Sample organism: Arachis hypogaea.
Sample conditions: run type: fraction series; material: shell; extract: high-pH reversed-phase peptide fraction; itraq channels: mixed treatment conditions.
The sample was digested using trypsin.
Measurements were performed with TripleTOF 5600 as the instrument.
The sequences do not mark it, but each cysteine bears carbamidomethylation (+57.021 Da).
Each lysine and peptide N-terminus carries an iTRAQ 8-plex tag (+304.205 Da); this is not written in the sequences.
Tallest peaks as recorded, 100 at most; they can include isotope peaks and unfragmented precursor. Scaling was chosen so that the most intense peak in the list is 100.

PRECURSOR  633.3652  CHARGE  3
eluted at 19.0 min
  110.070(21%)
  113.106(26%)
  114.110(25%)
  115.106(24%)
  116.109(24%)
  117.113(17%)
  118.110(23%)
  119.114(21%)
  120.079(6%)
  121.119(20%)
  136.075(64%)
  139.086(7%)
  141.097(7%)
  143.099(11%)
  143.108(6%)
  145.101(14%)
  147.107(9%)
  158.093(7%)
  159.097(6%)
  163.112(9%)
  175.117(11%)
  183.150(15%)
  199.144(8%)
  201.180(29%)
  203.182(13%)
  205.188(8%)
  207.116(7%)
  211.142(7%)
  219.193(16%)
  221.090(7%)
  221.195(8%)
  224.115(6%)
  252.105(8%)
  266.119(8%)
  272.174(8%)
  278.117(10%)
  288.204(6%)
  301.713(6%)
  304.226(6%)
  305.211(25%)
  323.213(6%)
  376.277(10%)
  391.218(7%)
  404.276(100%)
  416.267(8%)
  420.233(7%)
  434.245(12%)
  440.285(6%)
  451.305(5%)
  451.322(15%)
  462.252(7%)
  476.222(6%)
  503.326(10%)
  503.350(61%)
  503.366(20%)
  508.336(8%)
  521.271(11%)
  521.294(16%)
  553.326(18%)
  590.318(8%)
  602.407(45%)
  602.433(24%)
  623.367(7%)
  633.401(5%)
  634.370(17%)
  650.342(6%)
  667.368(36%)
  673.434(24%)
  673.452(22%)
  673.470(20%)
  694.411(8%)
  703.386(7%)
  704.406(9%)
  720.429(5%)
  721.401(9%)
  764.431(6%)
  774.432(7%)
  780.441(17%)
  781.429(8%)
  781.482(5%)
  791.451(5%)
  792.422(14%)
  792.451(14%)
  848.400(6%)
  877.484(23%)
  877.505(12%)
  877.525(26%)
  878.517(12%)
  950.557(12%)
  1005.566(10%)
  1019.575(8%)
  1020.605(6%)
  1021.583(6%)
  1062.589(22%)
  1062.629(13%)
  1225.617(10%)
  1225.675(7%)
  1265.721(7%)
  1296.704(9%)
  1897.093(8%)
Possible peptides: {"VVVAYGGAPINHQLR": "99%"}
Calculated mass: 1897.0841 Da
Error: -5.4 ppm
Matched intensity: 49%
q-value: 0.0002
Observed mass: 1897.074 Da
Order taken from the database: none
Peaks accounted for: 404.276 b1, 136.075 immonium Y, 503.350 b2, 602.407 b3, 667.368 y5, 113.106 reporter ion, 114.110 reporter ion, 115.106 reporter ion, 116.109 reporter ion, 118.110 reporter ion, 673.452 b4, 1062.589 y10, 119.114 reporter ion, 110.070 immonium H, 121.119 reporter ion, 553.326 y4, 117.113 reporter ion, 780.441 y6, 877.505 y7, 950.557 b7, 175.117 y1, 278.117 int YGG, 1005.566 y9, 1296.704 y12, 199.144 int VV, 416.267 y3, 703.386 int PINHQL, 158.093 y1-NH3, 650.342 y5-NH3, 288.204 y2, 1021.583 b8